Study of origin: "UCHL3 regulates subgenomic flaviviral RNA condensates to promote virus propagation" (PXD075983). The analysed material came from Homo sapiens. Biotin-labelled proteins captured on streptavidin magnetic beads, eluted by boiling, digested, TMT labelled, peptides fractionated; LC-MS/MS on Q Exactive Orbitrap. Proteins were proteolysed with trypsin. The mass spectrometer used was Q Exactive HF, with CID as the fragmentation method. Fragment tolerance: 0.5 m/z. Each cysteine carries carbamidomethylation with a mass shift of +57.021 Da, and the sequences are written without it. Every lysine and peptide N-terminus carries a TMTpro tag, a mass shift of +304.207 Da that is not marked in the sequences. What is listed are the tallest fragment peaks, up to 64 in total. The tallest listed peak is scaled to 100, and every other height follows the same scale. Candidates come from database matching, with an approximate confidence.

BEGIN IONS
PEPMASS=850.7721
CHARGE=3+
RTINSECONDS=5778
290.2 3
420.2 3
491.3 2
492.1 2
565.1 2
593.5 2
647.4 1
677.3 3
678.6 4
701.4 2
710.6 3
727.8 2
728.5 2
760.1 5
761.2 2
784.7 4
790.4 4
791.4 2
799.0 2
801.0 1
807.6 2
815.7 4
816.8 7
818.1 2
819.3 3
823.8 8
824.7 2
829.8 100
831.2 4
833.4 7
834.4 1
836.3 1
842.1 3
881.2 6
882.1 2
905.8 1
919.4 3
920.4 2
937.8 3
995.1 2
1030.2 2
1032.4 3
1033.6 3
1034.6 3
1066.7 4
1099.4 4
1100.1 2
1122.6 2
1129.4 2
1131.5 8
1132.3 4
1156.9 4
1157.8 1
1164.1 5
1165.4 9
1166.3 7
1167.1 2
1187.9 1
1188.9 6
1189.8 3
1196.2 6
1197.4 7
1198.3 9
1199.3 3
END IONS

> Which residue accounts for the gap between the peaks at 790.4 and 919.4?
Subtraction gives 129.0, which matches the residue mass of glutamate (E) (129.0).

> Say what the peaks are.
y2	290.2
y6	677.3
y7	790.4
y8	919.4
y9	1032.4
b1	420.2
b5²⁺	593.5
b8²⁺	760.1
b9²⁺	816.8
b10²⁺	881.2
b11²⁺	937.8
b16²⁺	1188.9
y10 or b15²⁺	1131.5
y7 M+1	791.4

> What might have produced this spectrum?
- DKEFGSM(ox)VLELNASDDR: 99%

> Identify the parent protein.
Replication factor C subunit 5 (RFC5, P40937), residues 80 to 96.

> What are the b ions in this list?
b1, b5, b8, b9, b10, b11 and b16.

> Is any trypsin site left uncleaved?
1 missed, following K2.

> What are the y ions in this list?
y2, y6, y7, y8 and y9.